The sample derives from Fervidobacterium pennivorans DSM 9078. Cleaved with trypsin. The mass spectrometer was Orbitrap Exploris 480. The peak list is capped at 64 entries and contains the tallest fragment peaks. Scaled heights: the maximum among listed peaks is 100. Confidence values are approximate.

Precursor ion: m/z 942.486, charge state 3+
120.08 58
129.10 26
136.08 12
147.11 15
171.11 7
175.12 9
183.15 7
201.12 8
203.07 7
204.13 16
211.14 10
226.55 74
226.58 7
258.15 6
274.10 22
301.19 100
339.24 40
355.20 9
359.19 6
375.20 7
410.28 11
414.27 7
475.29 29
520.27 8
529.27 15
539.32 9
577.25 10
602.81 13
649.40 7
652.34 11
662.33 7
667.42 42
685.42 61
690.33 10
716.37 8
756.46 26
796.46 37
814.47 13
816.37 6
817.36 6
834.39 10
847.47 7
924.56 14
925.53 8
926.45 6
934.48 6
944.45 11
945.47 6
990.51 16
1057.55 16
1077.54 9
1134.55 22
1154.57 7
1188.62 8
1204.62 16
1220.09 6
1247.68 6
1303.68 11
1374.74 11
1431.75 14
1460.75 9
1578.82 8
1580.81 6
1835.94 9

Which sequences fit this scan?
  EVYNRPANIFVAGFIGSPSMNFIPGK (0.99)

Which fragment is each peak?
120.08 is imm(F); 129.10 is y1-H2O; 136.08 is imm(Y); 147.11 is y1; 171.11 is int(VA); 183.15 is int(IP-CO); 201.12 is a2; 204.13 is y2; 211.14 is int(IP); 258.15 is int(IGS); 301.19 is y3; 355.20 is int(IGSP); 375.20 is int(NIF); 414.27 is y4; 520.27 is b9-H2O++; 529.27 is b9++; 577.25 is int(PSMNF); 602.81 is b10++; 652.34 is b11++; 662.33 is b5; 690.33 is int(PSMNFI); 716.37 is b13++; 926.45 is b8-H2O; 944.45 is b8; 990.51 is y9; 1057.55 is b9; 1077.54 is y10; 1134.55 is y11; 1204.62 is b10; 1303.68 is b11; 1374.74 is b12; 1431.75 is b13; 1578.82 is b14; 1835.94 is b17

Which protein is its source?
Carbohydrate ABC transporter ATP-binding protein, CUT1 family (Ferpe_0412, H9UAK9), residues 221 to 246.